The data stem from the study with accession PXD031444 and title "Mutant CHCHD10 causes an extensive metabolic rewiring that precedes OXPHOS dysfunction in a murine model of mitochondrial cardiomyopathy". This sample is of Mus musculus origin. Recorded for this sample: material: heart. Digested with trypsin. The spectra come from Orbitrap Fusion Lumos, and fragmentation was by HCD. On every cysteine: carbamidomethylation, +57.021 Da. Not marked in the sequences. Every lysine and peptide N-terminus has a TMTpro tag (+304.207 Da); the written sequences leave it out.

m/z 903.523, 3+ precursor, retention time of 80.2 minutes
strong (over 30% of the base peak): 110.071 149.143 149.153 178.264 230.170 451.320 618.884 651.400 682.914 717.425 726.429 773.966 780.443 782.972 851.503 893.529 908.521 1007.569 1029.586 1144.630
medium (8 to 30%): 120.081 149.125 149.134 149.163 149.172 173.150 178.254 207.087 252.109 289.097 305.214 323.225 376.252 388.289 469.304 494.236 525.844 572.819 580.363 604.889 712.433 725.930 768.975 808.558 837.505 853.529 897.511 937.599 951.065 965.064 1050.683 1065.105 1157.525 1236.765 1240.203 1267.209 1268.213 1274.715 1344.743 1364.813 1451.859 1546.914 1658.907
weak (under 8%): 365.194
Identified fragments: 451.320 [y1+]; 580.363 [y2+]; 651.400 [y3+]; 780.443 [y4+]; 893.529 [y5+]; 1007.569 [y6+]; 1144.630 [y7+]; 572.819 [y7++]; 1344.743 [y9+]; 376.252 [b1+]; 808.558 [b2+]; 937.599 [b3+]; 469.304 [b3++]; 1050.683 [b4+]; 525.844 [b4++]; 1236.765 [b5+]; 618.884 [b5++]; 1364.813 [b6+]; 682.914 [b6++]; 1451.859 [b7+]; 726.429 [b7++]; 782.972 [b8++]; 851.503 [b9++]; 908.521 [b10++]; 965.064 [b11++]; 1029.586 [b12++]; 1065.105 [b13++]; 717.425 [b7-H2O++]; 1546.914 [b8-H2O+]; 773.966 [b8-H2O++]; 252.109 [internal HN]; 365.194 [internal IHN]; 494.236 [internal HNLE]; 110.071 [immonium H]; 305.214 [cleaved tag]
Peptide call: AKELWQSIHNLEAEK (confidence 0.99)
PTMs: only the fixed ones
Chemical formula: C104[13C]21H201N25[15N]6O34
Calculated monoisotopic mass: 2707.5479 Da
Protein: Troponin T, cardiac muscle (Tnnt2, P50752)
Organism: Mus musculus
Neutral mass: 2707.547 Da
Residues the ladder does not order: none